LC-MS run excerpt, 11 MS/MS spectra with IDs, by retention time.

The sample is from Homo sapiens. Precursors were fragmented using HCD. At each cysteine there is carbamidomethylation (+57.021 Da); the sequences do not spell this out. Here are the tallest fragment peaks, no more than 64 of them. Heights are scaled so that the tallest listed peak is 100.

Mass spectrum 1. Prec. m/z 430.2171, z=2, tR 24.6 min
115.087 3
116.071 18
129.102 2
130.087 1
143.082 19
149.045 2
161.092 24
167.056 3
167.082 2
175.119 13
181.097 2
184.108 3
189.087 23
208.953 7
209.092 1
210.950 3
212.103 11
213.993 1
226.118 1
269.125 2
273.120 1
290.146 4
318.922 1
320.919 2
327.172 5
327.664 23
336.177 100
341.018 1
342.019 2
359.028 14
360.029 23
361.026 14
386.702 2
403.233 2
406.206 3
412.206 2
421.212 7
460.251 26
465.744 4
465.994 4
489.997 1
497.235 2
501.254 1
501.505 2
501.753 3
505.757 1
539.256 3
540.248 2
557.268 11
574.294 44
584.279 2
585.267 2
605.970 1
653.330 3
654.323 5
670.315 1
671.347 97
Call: STPNGLDR
P(correct): 99%
Precursor error: +0.1 ppm
Source protein: M-phase inducer phosphatase 3 (CDC25C, P30307)
Organism: Homo sapiens
Residues the ladder does not order: none
Identified fragments: 161.092 [a2], 175.119 [y1], 184.108 [internal PN-CO], 189.087 [b2], 212.103 [internal PN], 269.125 [internal PNG], 273.120 [y2-NH3], 290.146 [y2], 327.172 [y6-H2O++], 327.664 [y6-NH3++], 336.177 [y6++], 386.702 [y7++], 403.233 [y3], 421.212 [precursor-H2O++], 460.251 [y4], 497.235 [internal PNGLD], 557.268 [y5-NH3], 574.294 [y5], 653.330 [y6-H2O], 654.323 [y6-NH3], 671.347 [y6]

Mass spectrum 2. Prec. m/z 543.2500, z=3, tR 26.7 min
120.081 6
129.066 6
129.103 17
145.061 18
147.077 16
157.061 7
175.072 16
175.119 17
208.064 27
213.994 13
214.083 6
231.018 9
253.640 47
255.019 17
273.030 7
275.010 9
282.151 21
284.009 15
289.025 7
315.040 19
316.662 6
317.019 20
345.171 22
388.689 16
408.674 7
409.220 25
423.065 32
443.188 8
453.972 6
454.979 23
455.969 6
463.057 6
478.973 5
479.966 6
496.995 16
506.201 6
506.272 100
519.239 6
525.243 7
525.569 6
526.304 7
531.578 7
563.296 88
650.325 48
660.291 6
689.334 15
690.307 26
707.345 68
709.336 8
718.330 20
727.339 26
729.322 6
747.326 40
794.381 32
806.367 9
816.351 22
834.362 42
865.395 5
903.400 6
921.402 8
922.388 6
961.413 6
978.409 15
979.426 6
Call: SSTREEGSSGSGPSFR
P(correct): 99%
Precursor error: +2.9 ppm
Source protein: M-phase inducer phosphatase 3 (CDC25C, P30307)
Organism: Homo sapiens
Residues the ladder does not order: T3-E6, S14-F15
Identified fragments: 120.081 [imm F], 145.061 [internal GS], 147.077 [a2], 157.061 [b2-H2O], 175.072 [b2], 175.119 [y1], 253.640 [y4++], 282.151 [y5++], 316.662 [y6-H2O++], 345.171 [y7-H2O++], 388.689 [y8-H2O++], 408.674 [b8-H2O++], 409.220 [y3], 506.272 [y4], 563.296 [y5], 650.325 [y6], 689.334 [y7-H2O], 690.307 [b6], 707.345 [y7], 718.330 [y14-H2O++], 727.339 [y14++], 729.322 [b7-H2O], 747.326 [b7], 794.381 [y8], 806.367 [a8], 816.351 [b8-H2O], 834.362 [b8], 921.402 [b9], 978.409 [b10]

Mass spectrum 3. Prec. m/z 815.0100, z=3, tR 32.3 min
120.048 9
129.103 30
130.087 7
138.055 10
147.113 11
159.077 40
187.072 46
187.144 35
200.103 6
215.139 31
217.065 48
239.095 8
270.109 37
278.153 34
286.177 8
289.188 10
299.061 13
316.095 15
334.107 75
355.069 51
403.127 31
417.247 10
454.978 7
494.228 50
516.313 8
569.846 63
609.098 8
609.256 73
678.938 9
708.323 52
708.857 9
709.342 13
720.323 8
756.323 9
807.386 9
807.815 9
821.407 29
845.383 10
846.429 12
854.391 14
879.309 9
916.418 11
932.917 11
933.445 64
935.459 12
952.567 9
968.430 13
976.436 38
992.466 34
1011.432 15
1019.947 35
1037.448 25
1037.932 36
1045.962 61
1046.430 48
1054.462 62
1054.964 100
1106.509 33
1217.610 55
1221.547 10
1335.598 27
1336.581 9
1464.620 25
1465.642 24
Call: (+42.01)-AMCSSSANKENDNGNLVDSEMK
P(correct): 99%
Precursor error: -0.6 ppm
Source protein: M-phase inducer phosphatase 3 (CDC25C, P30307)
Organism: Homo sapiens
Residues the ladder does not order: A1-C3, S6-K9, S19-E20
Identified fragments: 129.103 [y1-H2O], 130.087 [y1-NH3], 147.113 [y1], 278.153 [y2], 494.228 [y4], 609.256 [y5], 708.323 [y6], 821.407 [y7], 845.383 [y15-NH3++], 932.917 [y17++], 935.459 [y8], 976.436 [y18++], 992.466 [y9], 1011.432 [y19-NH3++], 1019.947 [y19++], 1106.509 [y10], 1221.547 [y11], 1335.598 [y12], 1464.620 [y13]

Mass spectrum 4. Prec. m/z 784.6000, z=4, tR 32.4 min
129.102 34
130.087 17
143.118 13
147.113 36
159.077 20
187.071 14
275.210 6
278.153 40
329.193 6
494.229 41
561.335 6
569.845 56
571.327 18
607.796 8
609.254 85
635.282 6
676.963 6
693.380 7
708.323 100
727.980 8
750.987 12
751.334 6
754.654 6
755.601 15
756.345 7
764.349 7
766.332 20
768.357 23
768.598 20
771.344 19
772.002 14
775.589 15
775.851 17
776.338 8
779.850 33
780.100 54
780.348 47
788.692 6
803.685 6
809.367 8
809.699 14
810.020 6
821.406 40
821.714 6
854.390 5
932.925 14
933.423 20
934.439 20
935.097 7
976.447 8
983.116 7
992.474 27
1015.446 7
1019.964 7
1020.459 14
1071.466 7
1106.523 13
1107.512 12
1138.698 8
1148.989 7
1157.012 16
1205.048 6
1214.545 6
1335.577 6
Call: (+42.01)-HRKRDAMCSSSANKENDNGNLVDSEMK
P(correct): 90%
Precursor error: -7.0 ppm
Source protein: M-phase inducer phosphatase 3 (CDC25C, P30307)
Organism: Homo sapiens
Residues the ladder does not order: H1-C8, S11-E15, N16-D17, G19-N20, S24-E25
Identified fragments: 129.102 [y1-H2O], 130.087 [y1-NH3], 147.113 [y1], 159.077 [internal SA], 187.071 [internal DA], 278.153 [y2], 494.229 [y4], 609.254 [y5], 708.323 [y6], 780.100 [precursor-H2O++++], 780.348 [precursor-NH3++++], 810.020 [b21+++], 821.406 [y7], 932.925 [y17++], 933.423 [y17++ isotope], 976.447 [y18++], 992.474 [y9], 1015.446 [b17++], 1019.964 [y19++], 1020.459 [y19++ isotope], 1106.523 [y10], 1148.989 [b20-H2O++], 1214.545 [b21++], 1335.577 [y12]

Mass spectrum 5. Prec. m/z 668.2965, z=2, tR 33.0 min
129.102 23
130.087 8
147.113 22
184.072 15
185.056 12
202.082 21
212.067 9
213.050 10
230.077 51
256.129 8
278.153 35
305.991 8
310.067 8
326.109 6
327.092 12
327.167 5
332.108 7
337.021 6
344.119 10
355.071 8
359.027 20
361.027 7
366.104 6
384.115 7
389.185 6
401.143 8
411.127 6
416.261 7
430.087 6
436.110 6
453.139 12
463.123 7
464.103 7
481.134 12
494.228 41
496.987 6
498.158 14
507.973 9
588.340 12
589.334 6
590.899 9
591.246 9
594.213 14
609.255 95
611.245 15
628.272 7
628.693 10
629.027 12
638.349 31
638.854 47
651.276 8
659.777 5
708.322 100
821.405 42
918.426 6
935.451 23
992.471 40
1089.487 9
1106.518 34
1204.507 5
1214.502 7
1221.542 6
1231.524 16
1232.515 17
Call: NDNGNLVDSEMK
P(correct): 99%
Precursor error: +0.9 ppm
Source protein: M-phase inducer phosphatase 3 (CDC25C, P30307)
Organism: Homo sapiens
Residues the ladder does not order: S9-E10
Identified fragments: 129.102 [y1-H2O], 130.087 [y1-NH3], 147.113 [y1], 202.082 [a2], 212.067 [b2-H2O], 213.050 [b2-NH3], 230.077 [b2], 278.153 [y2], 326.109 [b3-H2O], 327.092 [b3-NH3], 332.108 [internal DSE], 344.119 [b3], 384.115 [b4-NH3], 389.185 [y3-H2O], 401.143 [b4], 494.228 [y4], 498.158 [b5-NH3], 591.246 [y5-H2O], 609.255 [y5], 611.245 [b6-NH3], 628.272 [b6], 659.777 [precursor-NH3++], 708.322 [y6], 821.405 [y7], 918.426 [y8-NH3], 935.451 [y8], 992.471 [y9], 1089.487 [y10-NH3], 1106.518 [y10], 1204.507 [y11-NH3], 1221.542 [y11]

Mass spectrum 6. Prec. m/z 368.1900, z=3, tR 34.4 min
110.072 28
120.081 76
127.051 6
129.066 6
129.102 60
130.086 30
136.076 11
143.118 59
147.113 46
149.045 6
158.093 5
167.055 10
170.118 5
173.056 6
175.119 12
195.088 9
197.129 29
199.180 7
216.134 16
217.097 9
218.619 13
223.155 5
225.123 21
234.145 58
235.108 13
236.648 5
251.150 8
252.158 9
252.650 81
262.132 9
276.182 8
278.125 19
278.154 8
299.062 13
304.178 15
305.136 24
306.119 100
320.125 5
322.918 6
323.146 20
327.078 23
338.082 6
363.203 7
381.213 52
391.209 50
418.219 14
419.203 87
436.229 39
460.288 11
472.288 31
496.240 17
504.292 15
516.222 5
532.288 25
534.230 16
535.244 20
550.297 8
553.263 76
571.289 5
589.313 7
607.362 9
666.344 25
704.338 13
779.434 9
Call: QGHLIGDFSK picked at isotope +1
P(correct): 90%
Source protein: M-phase inducer phosphatase 3 (CDC25C, P30307)
Organism: Homo sapiens
Residues the ladder does not order: Q1-H3
Identified fragments: 110.072 [imm H], 120.081 [imm F], 129.102 [y1-H2O], 130.086 [y1-NH3], 147.113 [y1], 158.093 [a2], 173.056 [internal GD], 195.088 [internal GH], 216.134 [y2-H2O], 217.097 [internal FS-H2O], 218.619 [b4++], 223.155 [internal HL-CO], 234.145 [y2], 235.108 [internal FS], 251.150 [internal HL], 305.136 [b3-H2O], 306.119 [b3-NH3], 320.125 [internal GDF], 323.146 [b3], 363.203 [y3-H2O], 381.213 [y3], 418.219 [b4-H2O], 419.203 [b4-NH3], 436.229 [b4], 496.240 [y4], 532.288 [b5-NH3], 553.263 [y5], 589.313 [b6-NH3], 666.344 [y6], 704.338 [b7-NH3], 779.434 [y7]

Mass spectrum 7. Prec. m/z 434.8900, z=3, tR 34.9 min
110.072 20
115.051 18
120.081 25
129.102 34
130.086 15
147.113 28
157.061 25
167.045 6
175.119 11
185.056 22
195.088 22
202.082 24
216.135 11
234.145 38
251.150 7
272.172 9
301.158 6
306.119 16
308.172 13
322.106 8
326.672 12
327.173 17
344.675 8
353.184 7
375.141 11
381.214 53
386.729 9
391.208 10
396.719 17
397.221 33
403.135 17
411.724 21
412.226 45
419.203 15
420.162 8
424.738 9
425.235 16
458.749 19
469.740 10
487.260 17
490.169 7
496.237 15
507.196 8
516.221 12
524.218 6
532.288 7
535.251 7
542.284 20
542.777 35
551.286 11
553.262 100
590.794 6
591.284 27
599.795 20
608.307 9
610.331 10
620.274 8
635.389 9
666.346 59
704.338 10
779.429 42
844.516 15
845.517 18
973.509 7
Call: SNQGHLIGDFSK
P(correct): 90%
Precursor error: +9.0 ppm
Source protein: M-phase inducer phosphatase 3 (CDC25C, P30307)
Organism: Homo sapiens
Residues the ladder does not order: none
Identified fragments: 110.072 [imm H], 120.081 [imm F], 129.102 [y1-H2O], 130.086 [y1-NH3], 147.113 [y1], 185.056 [b2-NH3], 195.088 [internal GH], 202.082 [b2], 216.135 [y2-H2O], 234.145 [y2], 251.150 [internal HL], 308.172 [internal GHL], 381.214 [y3], 458.749 [y8++], 487.260 [y9++], 496.237 [y4], 507.196 [b5-NH3], 524.218 [b5], 535.251 [b10++], 542.284 [y10-H2O++], 542.777 [y10-NH3++], 551.286 [y10++], 553.262 [y5], 599.795 [y11-NH3++], 608.307 [y11++], 620.274 [b6-NH3], 666.346 [y6], 779.429 [y7], 973.509 [y9]

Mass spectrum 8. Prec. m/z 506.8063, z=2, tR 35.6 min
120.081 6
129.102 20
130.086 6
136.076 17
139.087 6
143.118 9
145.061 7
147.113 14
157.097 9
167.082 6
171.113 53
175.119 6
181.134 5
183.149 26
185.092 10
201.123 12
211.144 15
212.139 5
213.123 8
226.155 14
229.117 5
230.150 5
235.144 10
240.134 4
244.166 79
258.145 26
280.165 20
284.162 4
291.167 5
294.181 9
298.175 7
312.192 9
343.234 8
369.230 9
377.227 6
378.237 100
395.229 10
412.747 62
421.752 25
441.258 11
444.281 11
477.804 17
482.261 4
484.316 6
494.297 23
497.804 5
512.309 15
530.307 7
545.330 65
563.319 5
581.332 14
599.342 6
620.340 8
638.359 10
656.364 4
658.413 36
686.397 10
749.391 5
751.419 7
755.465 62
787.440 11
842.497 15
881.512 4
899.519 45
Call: LGSPITTVPK
P(correct): 99%
Precursor error: +1.6 ppm
Source protein: M-phase inducer phosphatase 3 (CDC25C, P30307)
Organism: Homo sapiens
Residues the ladder does not order: none
Identified fragments: 129.102 [y1-H2O], 130.086 [y1-NH3], 143.118 [a2], 145.061 [internal GS], 147.113 [y1], 157.097 [internal SP-CO], 167.082 [internal SP-H2O], 171.113 [b2], 183.149 [internal PI-CO], 185.092 [internal SP], 201.123 [internal TV], 211.144 [internal PI], 226.155 [y2-H2O], 230.150 [a3], 240.134 [b3-H2O], 244.166 [y2], 258.145 [b3], 280.165 [internal SPI-H2O], 294.181 [internal PIT-H2O], 298.175 [internal SPI], 312.192 [internal PIT], 343.234 [y3], 369.230 [y7-H2O++], 378.237 [y7++], 412.747 [y8-H2O++], 421.752 [y8++], 441.258 [y9-H2O++], 444.281 [y4], 497.804 [precursor-H2O++], 512.309 [internal PITTV], 545.330 [y5], 658.413 [y6], 755.465 [y7], 842.497 [y8], 881.512 [y9-H2O], 899.519 [y9]

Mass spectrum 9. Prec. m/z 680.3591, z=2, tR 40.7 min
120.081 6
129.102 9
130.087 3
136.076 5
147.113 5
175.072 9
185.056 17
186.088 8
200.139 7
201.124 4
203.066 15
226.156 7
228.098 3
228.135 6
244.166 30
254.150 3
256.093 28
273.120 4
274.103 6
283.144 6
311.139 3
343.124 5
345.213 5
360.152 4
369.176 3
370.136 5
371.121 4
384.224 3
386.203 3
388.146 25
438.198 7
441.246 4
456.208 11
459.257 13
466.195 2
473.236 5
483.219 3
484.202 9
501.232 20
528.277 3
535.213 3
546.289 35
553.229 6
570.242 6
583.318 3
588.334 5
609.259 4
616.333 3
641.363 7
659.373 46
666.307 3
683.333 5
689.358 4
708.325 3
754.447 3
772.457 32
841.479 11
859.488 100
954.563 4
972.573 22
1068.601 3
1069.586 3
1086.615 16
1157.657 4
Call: DSANLSILSGGTPK
P(correct): 99%
Precursor error: -0.4 ppm
Source protein: M-phase inducer phosphatase 3 (CDC25C, P30307)
Organism: Homo sapiens
Residues the ladder does not order: D1-S2
Identified fragments: 129.102 [y1-H2O], 130.087 [y1-NH3], 147.113 [y1], 175.072 [a2], 185.056 [b2-H2O], 186.088 [internal AN], 200.139 [internal NL-CO], 201.124 [internal LS], 203.066 [b2], 226.156 [y2-H2O], 228.135 [internal NL], 244.166 [y2], 256.093 [b3-H2O], 273.120 [internal SAN], 274.103 [b3], 345.213 [y3], 360.152 [a4], 370.136 [b4-H2O], 371.121 [b4-NH3], 384.224 [y4-H2O], 386.203 [internal SANL], 388.146 [b4], 441.246 [y5-H2O], 459.257 [y5], 473.236 [a5], 483.219 [b5-H2O], 484.202 [b5-NH3], 501.232 [b5], 528.277 [y6-H2O], 546.289 [y6], 641.363 [y7-H2O], 659.373 [y7], 683.333 [b7-H2O], 754.447 [y8-H2O], 772.457 [y8], 841.479 [y9-H2O], 859.488 [y9], 954.563 [y10-H2O], 972.573 [y10], 1068.601 [y11-H2O], 1069.586 [y11-NH3], 1086.615 [y11], 1157.657 [y12]

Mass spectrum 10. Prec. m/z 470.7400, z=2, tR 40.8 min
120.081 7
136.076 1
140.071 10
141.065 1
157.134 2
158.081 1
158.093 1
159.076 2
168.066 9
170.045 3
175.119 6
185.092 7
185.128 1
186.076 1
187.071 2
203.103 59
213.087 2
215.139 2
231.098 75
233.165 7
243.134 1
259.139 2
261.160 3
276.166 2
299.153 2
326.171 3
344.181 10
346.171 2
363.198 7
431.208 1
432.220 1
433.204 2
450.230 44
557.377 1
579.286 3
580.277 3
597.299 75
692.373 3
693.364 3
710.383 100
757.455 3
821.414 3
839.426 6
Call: TELFSSTR
P(correct): 99%
Precursor error: -0.8 ppm
Source protein: M-phase inducer phosphatase 3 (CDC25C, P30307)
Organism: Homo sapiens
Residues the ladder does not order: none
Identified fragments: 120.081 [imm F], 158.093 [y1-NH3], 175.119 [y1], 203.103 [a2], 213.087 [b2-H2O], 215.139 [internal EL-CO], 231.098 [b2], 233.165 [internal LF-CO], 243.134 [internal EL], 259.139 [y2-NH3], 261.160 [internal LF], 276.166 [y2], 299.153 [y5++], 326.171 [b3-H2O], 344.181 [b3], 346.171 [y3-NH3], 363.198 [y3], 432.220 [y4-H2O], 433.204 [y4-NH3], 450.230 [y4], 579.286 [y5-H2O], 580.277 [y5-NH3], 597.299 [y5], 692.373 [y6-H2O], 710.383 [y6], 821.414 [y7-H2O], 839.426 [y7]

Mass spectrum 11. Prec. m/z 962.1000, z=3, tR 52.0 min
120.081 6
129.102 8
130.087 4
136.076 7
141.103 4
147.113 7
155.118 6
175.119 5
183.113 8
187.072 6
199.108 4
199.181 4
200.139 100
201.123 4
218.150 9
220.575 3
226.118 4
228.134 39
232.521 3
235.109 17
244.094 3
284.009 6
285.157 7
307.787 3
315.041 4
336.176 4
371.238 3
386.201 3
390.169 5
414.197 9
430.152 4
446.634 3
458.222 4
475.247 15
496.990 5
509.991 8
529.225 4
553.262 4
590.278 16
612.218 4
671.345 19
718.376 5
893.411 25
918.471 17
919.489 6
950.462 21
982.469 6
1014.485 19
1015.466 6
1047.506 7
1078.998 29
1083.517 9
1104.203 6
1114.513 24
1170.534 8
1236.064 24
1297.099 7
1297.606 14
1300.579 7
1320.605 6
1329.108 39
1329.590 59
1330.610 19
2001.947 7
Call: NLGEDQAEEISDELM(+15.99)EFSLKDQEAK
P(correct): 90%
Precursor error: -6.4 ppm
Source protein: M-phase inducer phosphatase 3 (CDC25C, P30307)
Organism: Homo sapiens
Residues the ladder does not order: N1-L2, E9-I10, S11-F17, S18-L19, Q22-E23
Identified fragments: 120.081 [imm F], 129.102 [y1-H2O], 130.087 [y1-NH3], 147.113 [y1], 187.072 [internal GE], 200.139 [a2], 201.123 [y2-NH3], 218.150 [y2], 228.134 [b2], 235.109 [internal FS], 244.094 [internal DQ], 285.157 [b3], 386.201 [a4], 390.169 [internal ELM(+15.99)], 414.197 [b4], 458.222 [y4-NH3], 475.247 [y4], 529.225 [b5], 590.278 [y5], 718.376 [y6], 893.411 [y15++], 918.471 [y8], 1014.485 [y17++], 1078.998 [y18++], 1114.513 [y19++], 1236.064 [y21++], 1297.099 [y23-CH4SO++], 1297.606 [y23-CH4SO++ isotope], 1300.579 [y22++], 1320.605 [y23-NH3++], 1329.108 [y23++]